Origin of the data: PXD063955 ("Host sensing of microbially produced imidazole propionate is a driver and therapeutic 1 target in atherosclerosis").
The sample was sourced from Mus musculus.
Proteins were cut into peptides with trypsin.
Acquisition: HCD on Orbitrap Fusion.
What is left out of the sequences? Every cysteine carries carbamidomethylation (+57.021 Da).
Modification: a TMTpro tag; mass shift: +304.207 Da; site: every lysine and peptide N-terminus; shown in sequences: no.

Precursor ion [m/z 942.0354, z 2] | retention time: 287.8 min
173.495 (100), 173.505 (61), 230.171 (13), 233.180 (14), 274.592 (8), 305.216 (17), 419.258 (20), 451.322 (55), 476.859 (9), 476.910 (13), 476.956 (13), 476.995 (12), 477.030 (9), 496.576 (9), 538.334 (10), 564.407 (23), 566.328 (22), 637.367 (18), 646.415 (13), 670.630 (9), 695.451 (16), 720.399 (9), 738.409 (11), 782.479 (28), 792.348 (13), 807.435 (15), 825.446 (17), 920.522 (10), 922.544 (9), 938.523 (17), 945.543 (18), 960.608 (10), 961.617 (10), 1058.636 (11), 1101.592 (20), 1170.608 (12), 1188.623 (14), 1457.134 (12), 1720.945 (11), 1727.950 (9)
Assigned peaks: y1 +K = 451.322 | y2 +I = 564.407 | y3 +M = 695.451 | y4 +S = 782.479 | y5 +Y = 945.543 | y6 +L = 1058.636 | b1 +N = 419.258 | b2 +F = 566.328 | b3 +A = 637.367 | b4 +T = 738.409 | b5 +S = 825.446 | b6 +L = 938.523 | b7 +Y = 1101.592 | b8 +S = 1188.623 | b4-18 = 720.399 | b5-18 = 807.435 | b6-18 = 920.522 | b8-18 = 1170.608 | a2 = 538.334 | cleaved tag = 305.216
Putative peptide: NFATSLYSMIK [0.99]
Elemental formula: C74[13C]14H141N15[15N]4O23S; Precursor error: +2.3 ppm; Intensity explained: 50%; Bond coverage: 10 of 10; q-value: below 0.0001; Protein: Annexin A5 (Anxa5, P48036); Position in protein: 289-299; Protein's organism: Mus musculus; Precursor neutral mass: 1882.056 Da; Order not shown by the fragments: none